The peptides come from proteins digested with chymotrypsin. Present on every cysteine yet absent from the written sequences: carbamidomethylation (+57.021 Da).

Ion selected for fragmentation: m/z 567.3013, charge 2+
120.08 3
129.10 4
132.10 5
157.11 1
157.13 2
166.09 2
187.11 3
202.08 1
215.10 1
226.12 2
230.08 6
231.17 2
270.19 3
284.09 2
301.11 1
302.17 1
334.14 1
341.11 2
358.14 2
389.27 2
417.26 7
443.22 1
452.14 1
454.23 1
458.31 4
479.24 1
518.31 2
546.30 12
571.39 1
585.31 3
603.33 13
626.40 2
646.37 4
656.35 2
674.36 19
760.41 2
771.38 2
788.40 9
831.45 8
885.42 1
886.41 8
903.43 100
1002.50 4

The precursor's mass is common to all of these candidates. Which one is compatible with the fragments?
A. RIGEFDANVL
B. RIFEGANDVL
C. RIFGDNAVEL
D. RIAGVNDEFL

Choice B, RIFEGANDVL.

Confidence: 0.99
Fragment ions:
m/z 903.43: b8+
m/z 674.36: b6+
m/z 603.33: b5+
m/z 546.30: b4+
m/z 788.40: b7+
m/z 886.41: b8-NH3+
m/z 417.26: b3+
m/z 230.08: ND internal
m/z 132.10: y1+
m/z 1002.50: b9+
m/z 646.37: a6+
m/z 187.11: DV-CO internal
m/z 585.31: b5-H2O+
m/z 270.19: b2+
m/z 120.08: immonium F
m/z 231.17: y2+
m/z 656.35: b6-H2O+
m/z 358.14: GAND internal
m/z 389.27: a3+
m/z 771.38: b7-NH3+
m/z 518.31: a4+
m/z 760.41: a7+
m/z 443.22: y4-NH3+
m/z 301.11: AND internal
m/z 215.10: DV internal
m/z 885.42: b8-H2O+
m/z 334.14: FEG internal
m/z 302.17: b5++
m/z 202.08: ND-CO internal